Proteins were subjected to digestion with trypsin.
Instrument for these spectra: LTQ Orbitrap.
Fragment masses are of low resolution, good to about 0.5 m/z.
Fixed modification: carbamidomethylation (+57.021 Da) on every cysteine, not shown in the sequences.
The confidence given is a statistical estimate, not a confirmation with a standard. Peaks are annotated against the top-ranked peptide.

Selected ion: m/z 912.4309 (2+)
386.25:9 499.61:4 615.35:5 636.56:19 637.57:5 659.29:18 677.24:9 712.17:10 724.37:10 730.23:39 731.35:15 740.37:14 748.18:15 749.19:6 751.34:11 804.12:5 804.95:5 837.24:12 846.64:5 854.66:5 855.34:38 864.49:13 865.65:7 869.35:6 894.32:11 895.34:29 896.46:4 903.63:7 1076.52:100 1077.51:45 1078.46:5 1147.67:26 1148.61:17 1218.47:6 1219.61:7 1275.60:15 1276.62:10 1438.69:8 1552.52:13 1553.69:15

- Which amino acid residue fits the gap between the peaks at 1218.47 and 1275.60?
  The spacing of 57.13 matches glycine (G), whose residue mass is 57.02.

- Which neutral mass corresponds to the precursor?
  Mass (neutral) 1822.847 Da, computed as (m/z − 1.00728) × 2.

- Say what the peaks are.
  386.25: y3 +NPR, 636.56: y5 +HL, 751.34: y6 +D, 864.49: y7 +I, 1076.52: y9 +PD, 1147.67: y10 +A, 1218.47: y11 +A, 1275.60: y12 +G, 712.17: y13(2+) +F, 740.37: y14(2+) +G, 855.34: y17(2+) +TGA, 677.24: b8, 748.18: b9 +A, 1438.69: b15, 1552.52: b16 +N, 659.29: b8-18, 730.23: b9-18, 903.63: precursor-18(2+), 637.57: y5 isotope, 731.35: b9-18 isotope, 749.19: b9 isotope, 865.65: y7 isotope, 1077.51: y9 isotope, 1148.61: y10 isotope, 1276.62: y12 isotope, 1553.69: b16 isotope

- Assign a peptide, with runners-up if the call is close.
  DTGAGFGAAPDIDHLNPR
Certainty: 0.99

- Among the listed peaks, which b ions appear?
  b8, b9, b15 and b16.

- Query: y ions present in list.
  y3, y5, y6, y7, y9, y10, y11, y12, y13, y14 and y17.

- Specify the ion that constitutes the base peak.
  The peak at m/z 1076.52 is the ion y9, which here means the last 9 residues (PDIDHLNPR), charge 1+.

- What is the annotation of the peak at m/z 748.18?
  The ion b9 accounts for m/z 748.18: the first 9 residues (DTGAGFGAA), charge 1+.